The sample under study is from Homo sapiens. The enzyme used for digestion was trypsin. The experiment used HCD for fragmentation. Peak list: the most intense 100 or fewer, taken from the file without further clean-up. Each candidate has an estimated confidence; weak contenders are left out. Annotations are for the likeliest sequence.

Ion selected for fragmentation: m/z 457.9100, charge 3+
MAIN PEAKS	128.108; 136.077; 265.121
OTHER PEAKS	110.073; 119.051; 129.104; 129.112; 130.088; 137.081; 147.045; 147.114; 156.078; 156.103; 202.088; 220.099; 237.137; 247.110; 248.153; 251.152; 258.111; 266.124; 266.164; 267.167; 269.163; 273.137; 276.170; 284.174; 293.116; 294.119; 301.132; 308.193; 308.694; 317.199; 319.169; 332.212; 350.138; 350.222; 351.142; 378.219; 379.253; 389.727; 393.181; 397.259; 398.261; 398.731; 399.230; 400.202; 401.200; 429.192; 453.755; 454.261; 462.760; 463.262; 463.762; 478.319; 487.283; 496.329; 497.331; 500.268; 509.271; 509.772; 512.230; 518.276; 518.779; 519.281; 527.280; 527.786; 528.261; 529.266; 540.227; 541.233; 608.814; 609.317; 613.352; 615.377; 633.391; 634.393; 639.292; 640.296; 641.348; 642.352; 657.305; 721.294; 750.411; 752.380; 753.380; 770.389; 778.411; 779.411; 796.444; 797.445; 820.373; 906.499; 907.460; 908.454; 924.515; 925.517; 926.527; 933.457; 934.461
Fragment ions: 110.073 [H immonium]; 128.108 [a1]; 129.104 [y1-H2O]; 129.112 [a1 M+1]; 130.088 [y1-NH3]; 136.077 [Y immonium]; 137.081 [Y immonium M+1]; 147.114 [y1]; 156.103 [b1]; 237.137 [internal-HV]; 251.152 [internal-LH]; 258.111 [internal-EGA]; 265.121 [internal-YE-CO]; 266.124 [internal-YE-CO M+1]; 266.164 [y2-H2O]; 267.167 [y2-H2O M+1]; 273.137 [internal-YH-CO]; 284.174 [y2]; 293.116 [internal-YE]; 294.119 [internal-YE M+1]; 301.132 [internal-YH]; 317.199 [y5++]; 319.169 [b2]; 350.138 [internal-YEG]; 350.222 [internal-HVL]; 351.142 [internal-YEG M+1]; 397.259 [y3]; 398.261 [y3 M+1]; 398.731 [y6++]; 399.230 [y6++ M+1]; 400.202 [internal-YHV]; 429.192 [internal-GAYH]; 462.760 [y8++]; 463.262 [y8++ M+1]; 463.762 [y8++ M+2]; 478.319 [y4-H2O]; 487.283 [internal-HVLH]; 496.329 [y4]; 497.331 [y4 M+1]; 518.276 [y9-H2O++]; 518.779 [y9-H2O++ M+1]; 519.281 [y9-H2O++ M+2]; 527.280 [y9++]; 527.786 [y9++ M+1]; 608.814 [y10++]; 609.317 [y10++ M+1]; 633.391 [y5]; 634.393 [y5 M+1]; 924.515 [y8]; 925.517 [y8 M+1]; 926.527 [y8 M+2]
Ranking:
- (ac)-IYEGAYHVLHK - 99%
Mods: acetylation on the N-terminus; Precursor mass error: +7.2 ppm; Matched intensity: 70%; Bonds covered: 9 of 10; Source protein: Monoglyceride lipase (MGLL, Q99685); Protein's organism: Homo sapiens; Observed mass: 1370.708 Da; Stretches of unproven order: G4-A5